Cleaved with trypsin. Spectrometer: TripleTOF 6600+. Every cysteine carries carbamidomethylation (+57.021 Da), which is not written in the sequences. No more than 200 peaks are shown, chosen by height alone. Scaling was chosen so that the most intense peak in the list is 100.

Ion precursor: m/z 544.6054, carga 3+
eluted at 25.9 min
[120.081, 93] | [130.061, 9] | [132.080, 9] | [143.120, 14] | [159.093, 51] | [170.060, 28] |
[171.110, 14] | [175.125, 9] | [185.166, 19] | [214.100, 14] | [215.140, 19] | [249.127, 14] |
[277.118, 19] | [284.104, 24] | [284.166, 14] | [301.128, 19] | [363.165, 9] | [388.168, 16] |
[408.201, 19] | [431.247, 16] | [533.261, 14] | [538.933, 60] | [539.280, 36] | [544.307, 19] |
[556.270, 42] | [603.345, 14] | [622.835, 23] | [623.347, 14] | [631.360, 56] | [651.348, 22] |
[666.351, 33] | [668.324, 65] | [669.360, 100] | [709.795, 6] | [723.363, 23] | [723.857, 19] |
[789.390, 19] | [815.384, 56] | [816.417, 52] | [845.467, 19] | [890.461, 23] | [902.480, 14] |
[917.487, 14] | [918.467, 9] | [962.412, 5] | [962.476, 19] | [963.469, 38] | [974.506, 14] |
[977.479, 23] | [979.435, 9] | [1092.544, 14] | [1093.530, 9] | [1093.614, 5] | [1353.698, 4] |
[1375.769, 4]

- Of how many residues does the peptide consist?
  It contains 14 residues.

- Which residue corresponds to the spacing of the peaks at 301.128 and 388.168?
  They sit 87.040 apart, and that matches serine (S) (residue mass 87.032).

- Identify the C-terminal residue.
  K, that is, lysine.

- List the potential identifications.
  1) WNSGPLSCVSIFHK | firm, 99%

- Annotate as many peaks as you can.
  120.081 = F immonium; 159.093 = W immonium; 284.104 = b2-NH3; 284.166 = y2; 301.128 = b2; 388.168 = b3; 431.247 = y3; 538.933 = prec-NH3 3+; 622.835 = y11 2+; 631.360 = y5; 666.351 = y12 2+; 723.363 = y13 2+; 890.461 = y7; 977.479 = y8

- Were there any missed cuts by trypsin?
  No.